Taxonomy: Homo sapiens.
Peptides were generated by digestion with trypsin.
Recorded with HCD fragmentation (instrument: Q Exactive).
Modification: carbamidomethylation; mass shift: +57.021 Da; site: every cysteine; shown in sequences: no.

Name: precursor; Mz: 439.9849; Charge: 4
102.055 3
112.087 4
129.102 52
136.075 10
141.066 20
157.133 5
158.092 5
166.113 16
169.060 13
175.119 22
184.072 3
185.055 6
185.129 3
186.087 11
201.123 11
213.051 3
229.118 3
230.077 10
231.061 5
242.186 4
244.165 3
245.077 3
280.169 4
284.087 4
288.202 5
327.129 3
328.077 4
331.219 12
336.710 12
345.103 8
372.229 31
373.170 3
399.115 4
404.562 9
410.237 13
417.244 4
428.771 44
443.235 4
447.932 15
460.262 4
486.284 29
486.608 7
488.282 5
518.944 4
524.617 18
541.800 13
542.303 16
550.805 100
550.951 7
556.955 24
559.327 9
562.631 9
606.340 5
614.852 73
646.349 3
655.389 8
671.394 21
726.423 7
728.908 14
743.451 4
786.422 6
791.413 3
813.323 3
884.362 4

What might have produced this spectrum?
ANDDLKEN[Deamidated]IAIVERR
Reliability: 99%
Other contenders: nothing close

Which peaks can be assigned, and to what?
mz,ion
175.119,y_1
331.219,y_2
166.113,y_2²⁺
460.262,y_3
559.327,y_4
280.169,y_4²⁺
336.710,y_5²⁺
743.451,y_6
372.229,y_6²⁺
428.771,y_7²⁺
486.284,y_8²⁺
550.805,y_9²⁺
614.852,y_10²⁺
410.237,y_10³⁺
671.394,y_11²⁺
447.932,y_11³⁺
728.908,y_12²⁺
786.422,y_13²⁺
524.617,y_13³⁺
562.631,y_14³⁺
186.087,b_2
443.235,y_3-NH3
542.303,y_4-NH3
655.389,y_5-NH3
726.423,y_6-NH3
541.800,y_9-H2O²⁺
606.340,y_10-NH3²⁺
169.060,b_2-NH3
284.087,b_3-NH3
399.115,b_4-NH3
884.362,b_8-NH3
158.092,a_2
157.133,internal-IA-CO
185.129,internal-IA
201.123,internal-DL-CO
229.118,internal-DL
230.077,internal-ND
231.061,internal-DD
242.186,internal-LK
245.077,internal-EN[Deamidated]
345.103,internal-NDD
373.170,internal-KEN[Deamidated]
102.055,imm E
112.087,imm R-NH3

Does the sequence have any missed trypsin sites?
Missed cleavage count: 2; located after K6 and R14.

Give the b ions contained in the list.
b2.

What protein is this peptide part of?
Myosin-6 (MYH6, P13533), residues 1665 to 1679 (shared; other genes: 1).

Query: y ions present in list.
y1, y2, y3, y4, y5, y6, y7, y8, y9, y10, y11, y12, y13 and y14.